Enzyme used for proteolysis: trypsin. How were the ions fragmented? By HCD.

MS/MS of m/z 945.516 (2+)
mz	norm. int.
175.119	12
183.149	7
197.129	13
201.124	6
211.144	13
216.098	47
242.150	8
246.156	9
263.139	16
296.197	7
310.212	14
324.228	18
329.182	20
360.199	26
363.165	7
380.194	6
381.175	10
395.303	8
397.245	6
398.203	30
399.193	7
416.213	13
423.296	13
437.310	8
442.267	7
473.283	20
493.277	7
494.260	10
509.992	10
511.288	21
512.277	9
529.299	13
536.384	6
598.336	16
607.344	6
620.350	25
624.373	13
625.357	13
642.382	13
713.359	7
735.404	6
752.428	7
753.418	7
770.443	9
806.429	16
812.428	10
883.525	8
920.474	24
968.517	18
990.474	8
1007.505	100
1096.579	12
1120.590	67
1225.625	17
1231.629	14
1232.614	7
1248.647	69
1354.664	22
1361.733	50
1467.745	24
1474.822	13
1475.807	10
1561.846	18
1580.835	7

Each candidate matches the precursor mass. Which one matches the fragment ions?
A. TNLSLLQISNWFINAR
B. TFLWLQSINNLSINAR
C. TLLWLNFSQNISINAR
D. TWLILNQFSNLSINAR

Selected: A, TNLSLLQISNWFINAR.

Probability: 99%
Interpreted peaks:
- y_8+, 1007.51
- y_10+, 1248.65
- y_9+, 1120.59
- y_11+, 1361.73
- b_2+, 216.10
- b_4-H2O+, 398.20
- y_3+, 360.20
- y_5+, 620.35
- y_7+, 920.47
- b_5-H2O+, 511.29
- b_3+, 329.18
- y_4+, 473.28
- y_13+, 1561.85
- y_6+, 806.43
- y_10-NH3+, 1231.63
- y_12+, 1474.82
- b_4+, 416.21
- b_5+, 529.30
- b_6-H2O+, 624.37
- b_6+, 642.38
- b_6-NH3+, 625.36
- y_1+, 175.12
- y_2+, 246.16
- b_7+, 770.44
- b_8+, 883.53
- internal LQ, 242.15
- y_8-NH3+, 990.47
- b_7-H2O+, 752.43
- internal SLLQ, 442.27
- b_7-NH3+, 753.42
- internal LS, 201.12